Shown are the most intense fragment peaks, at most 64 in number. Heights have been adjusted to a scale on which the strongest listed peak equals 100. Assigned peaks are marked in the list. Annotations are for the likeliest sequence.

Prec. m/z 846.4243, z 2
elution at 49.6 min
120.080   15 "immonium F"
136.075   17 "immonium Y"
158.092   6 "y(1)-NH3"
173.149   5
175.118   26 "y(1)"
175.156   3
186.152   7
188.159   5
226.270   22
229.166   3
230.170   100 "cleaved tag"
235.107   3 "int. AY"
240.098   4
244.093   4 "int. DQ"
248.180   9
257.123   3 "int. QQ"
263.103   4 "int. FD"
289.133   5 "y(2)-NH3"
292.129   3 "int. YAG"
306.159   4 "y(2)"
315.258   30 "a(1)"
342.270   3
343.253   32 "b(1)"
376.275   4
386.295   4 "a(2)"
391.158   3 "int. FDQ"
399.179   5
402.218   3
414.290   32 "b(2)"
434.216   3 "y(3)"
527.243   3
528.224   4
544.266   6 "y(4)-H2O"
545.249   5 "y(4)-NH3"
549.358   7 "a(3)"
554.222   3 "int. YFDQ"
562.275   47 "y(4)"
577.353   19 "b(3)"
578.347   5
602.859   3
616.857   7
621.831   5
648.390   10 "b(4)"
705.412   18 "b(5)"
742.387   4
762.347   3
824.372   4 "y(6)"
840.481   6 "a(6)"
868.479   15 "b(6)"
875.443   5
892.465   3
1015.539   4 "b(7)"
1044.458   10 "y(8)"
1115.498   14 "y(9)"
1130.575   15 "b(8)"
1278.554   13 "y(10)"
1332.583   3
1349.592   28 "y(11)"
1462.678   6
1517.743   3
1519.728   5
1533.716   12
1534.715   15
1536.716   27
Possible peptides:
#1 (+229.16)-IAYAGYFDQQMR, probability 99%
Chemical formula: C74[13C]4H115N18[15N]O21S; Theoretical neutral mass: 1690.8340 Da; Mass error: +0.0 ppm; Intensity explained: 74%; Bonds covered: 11 of 11; Organism: Homo sapiens; Neutral mass: 1690.834 Da; Order not fixed by the main ion series: none

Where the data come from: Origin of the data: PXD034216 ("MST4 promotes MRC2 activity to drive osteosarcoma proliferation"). This one is from Homo sapiens. The sample: strain: SaOS-2; material: osteosarcoma cells; tmt mix: MST4 overexpression and empty vector control, three replicates each. Cleaved with trypsin. The fragmentation method was HCD, and the measurements were made on Orbitrap Fusion.